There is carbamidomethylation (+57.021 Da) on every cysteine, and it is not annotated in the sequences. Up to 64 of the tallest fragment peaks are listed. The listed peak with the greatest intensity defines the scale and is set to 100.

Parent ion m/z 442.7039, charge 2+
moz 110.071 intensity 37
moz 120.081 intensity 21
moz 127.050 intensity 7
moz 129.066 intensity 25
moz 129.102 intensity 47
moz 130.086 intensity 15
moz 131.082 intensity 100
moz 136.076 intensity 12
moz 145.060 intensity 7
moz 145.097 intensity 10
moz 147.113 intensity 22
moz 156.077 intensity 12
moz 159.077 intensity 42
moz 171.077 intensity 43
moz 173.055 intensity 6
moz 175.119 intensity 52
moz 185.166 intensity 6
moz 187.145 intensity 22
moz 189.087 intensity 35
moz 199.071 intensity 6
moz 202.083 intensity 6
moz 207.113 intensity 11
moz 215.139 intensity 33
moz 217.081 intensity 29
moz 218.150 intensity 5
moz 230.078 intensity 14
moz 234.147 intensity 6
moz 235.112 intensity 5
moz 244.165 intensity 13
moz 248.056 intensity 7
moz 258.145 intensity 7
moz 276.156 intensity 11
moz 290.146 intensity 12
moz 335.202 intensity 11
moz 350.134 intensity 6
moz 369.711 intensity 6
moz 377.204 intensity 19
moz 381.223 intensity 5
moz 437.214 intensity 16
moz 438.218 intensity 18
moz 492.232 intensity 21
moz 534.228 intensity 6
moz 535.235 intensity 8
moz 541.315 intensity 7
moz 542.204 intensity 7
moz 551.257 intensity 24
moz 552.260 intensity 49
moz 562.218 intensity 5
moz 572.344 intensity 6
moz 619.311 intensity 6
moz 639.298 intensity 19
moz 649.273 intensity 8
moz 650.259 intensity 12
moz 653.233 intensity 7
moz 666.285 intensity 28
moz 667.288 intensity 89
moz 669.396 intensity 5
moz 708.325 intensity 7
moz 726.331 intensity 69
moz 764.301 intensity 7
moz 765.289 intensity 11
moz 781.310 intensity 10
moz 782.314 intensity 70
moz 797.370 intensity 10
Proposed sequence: SASFDTEK (secure, 99%)
Monoisotopic mass: 883.3923 Da | Mass error: +1.0 ppm | Matched intensity: 33% | Bonds covered: 7 of 7 | Measured neutral mass: 883.393 Da | Cleavage: one end was not made by the enzyme | Order taken from the database: none
Explained peaks: [(131.08, "a2"), (726.33, "y6"), (129.10, "y1-H2O"), (159.08, "b2"), (147.11, "y1"), (120.08, "imm F"), (492.23, "y4"), (639.30, "y5"), (377.20, "y3"), (130.09, "y1-NH3"), (276.16, "y2"), (797.37, "y7"), (258.15, "y2-H2O"), (708.33, "y6-H2O"), (350.13, "internal SFD")]

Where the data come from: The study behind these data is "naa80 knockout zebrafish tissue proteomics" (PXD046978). Organism(s): Danio rerio. Zebrafish carrying CRISPR knockout alleles of naa80, the actin N-terminal acetyltransferase, were used to test whether Naa80 acetylates actins in vivo. Skeletal muscle, heart and gut from wild-type, heterozygous and homozygous (two allele) adult fish were analysed by shotgun proteomics to read actin N-terminal acetylation status. Experimental condition: material: gut; genotype: wild type. The protease here was trypsin. Instrument and fragmentation method: Orbitrap Exploris 480, HCD.